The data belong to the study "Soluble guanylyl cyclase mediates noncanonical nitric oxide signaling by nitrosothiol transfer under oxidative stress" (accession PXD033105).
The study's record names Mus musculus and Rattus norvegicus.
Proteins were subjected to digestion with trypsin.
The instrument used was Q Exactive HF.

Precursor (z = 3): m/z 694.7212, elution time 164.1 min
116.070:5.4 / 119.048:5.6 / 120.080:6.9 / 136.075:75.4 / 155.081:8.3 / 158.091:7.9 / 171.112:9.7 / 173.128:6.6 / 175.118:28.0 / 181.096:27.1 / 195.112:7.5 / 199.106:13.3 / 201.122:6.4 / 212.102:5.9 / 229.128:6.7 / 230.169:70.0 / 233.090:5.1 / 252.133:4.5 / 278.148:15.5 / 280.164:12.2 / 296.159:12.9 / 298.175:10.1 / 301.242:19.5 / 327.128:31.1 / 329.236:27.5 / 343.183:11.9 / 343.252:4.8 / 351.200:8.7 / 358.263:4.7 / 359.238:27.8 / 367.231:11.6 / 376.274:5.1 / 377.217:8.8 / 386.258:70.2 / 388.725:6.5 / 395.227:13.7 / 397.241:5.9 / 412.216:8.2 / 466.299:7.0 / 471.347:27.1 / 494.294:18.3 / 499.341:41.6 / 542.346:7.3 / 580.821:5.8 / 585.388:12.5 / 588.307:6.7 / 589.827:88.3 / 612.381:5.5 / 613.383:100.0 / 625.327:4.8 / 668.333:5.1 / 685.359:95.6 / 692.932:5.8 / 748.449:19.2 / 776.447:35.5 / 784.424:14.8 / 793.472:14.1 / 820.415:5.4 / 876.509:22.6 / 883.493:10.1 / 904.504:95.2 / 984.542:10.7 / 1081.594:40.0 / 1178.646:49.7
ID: (+229.16)-VGINYQPPTVVPGGDLAR - almost certain, 99%
Monoisotopic mass: 2081.1472 Da | Matched intensity: 90% | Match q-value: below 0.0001 | From protein: Tubulin alpha-1C chain (Tuba1c, Q6AYZ1) | Protein positions: 353-370 | Species: Rattus norvegicus | Order not fixed by the main ion series: G13-D15, L16-A17
Explained peaks:
175.118: y(1)
359.238: y(3)
588.307: y(6)
685.359: y(7)
343.183: y(7) 2+
784.424: y(8)
883.493: y(9)
984.542: y(10)
1081.594: y(11)
1178.646: y(12)
589.827: y(12) 2+
329.236: b(1)
386.258: b(2)
499.341: b(3)
613.383: b(4)
776.447: b(5)
904.504: b(6)
158.091: y(1)-NH3
229.128: y(2)-NH3
668.333: y(7)-NH3
580.821: y(12)-H2O 2+
301.242: a(1)
358.263: a(2)
471.347: a(3)
585.388: a(4)
748.449: a(5)
876.509: a(6)
155.081: internal PG
171.112: internal GI
173.128: internal TV-CO
181.096: internal PT-H2O
195.112: internal PP
199.106: internal PT
201.122: internal TV
212.102: internal PGG
278.148: internal PPT-H2O
280.164: internal PTV-H2O
296.159: internal PPT
298.175: internal PTV
327.128: internal PGGD
395.227: internal PPTV
397.241: internal PTVV
494.294: internal PPTVV
136.075: imm(Y)
230.169: intact tag